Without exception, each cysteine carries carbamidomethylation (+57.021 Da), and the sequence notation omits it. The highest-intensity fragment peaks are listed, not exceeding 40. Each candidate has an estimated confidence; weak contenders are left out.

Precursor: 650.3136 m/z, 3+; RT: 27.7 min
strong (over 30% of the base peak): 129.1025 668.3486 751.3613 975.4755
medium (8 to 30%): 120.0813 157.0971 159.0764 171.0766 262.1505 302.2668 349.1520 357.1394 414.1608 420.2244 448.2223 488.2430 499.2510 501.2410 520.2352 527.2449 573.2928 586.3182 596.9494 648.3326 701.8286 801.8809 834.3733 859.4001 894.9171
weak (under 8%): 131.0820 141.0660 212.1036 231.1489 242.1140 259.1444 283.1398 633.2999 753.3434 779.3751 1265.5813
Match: GVSGFP[Oxidation]GADGIP[Oxidation]GHPGQGGPR
Confidence: less likely, 35%
Also possible: nothing close
Precursor neutral mass: 1947.919 Da
Peak annotations:
975.4755  y10
751.3613  y16^2
668.3486  y7
129.1025  a2
488.2430  y10^2
420.2244  a5
527.2449  P[Oxidation]GADGI internal
357.1394  P[Oxidation]GAD internal
120.0813  imm(F)
414.1608  P[Oxidation]GADG internal
157.0971  b2
573.2928  y12^2
448.2223  b5
171.0766  P[Oxidation]G internal
212.1036  GGP internal
283.1398  b4-H2O
242.1140  P[Oxidation]GA internal

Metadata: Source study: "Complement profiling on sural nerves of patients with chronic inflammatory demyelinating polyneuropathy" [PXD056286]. Sampled organism(s): Homo sapiens. The sample: material: sural nerve. The peptides result from digestion with trypsin. The spectra come from Q Exactive HF, and fragmentation was by HCD.